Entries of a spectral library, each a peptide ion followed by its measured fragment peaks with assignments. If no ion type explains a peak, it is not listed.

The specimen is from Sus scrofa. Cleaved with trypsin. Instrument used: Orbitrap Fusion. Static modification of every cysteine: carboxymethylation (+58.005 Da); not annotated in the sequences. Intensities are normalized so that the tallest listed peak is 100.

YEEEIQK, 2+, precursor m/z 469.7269
101.07|3 Imm-Q; 102.06|6 Imm-E; 129.10|15 y_1-H2O; 130.09|7 y_1-NH3; 136.08|100 Imm-Y;
147.11|9 y_1; 231.10|2 int. EE-CO; 241.08|6 int. EE-H2O; 242.15|7 int. IQ; 257.16|11 y_2-H2O;
258.15|20 y_2-NH3; 259.10|12 int. EE; 265.12|34 a_2; 275.17|12 y_2; 293.12|9 b_2;
354.17|4 int. EEI-H2O; 370.13|4 int. EEE-H2O; 371.20|2 int. EIQ; 372.18|3 int. EEI; 388.14|7 int. EEE;
388.26|9 y_3; 422.16|2 b_3; 499.29|2 y_4-H2O; 501.23|2 int. EEEI; 517.30|6 y_4;
551.21|3 b_4; 628.34|8 y_5-H2O; 646.35|19 y_5; 757.38|7 y_6-H2O; 775.39|16 y_6
Probability correct: 0.99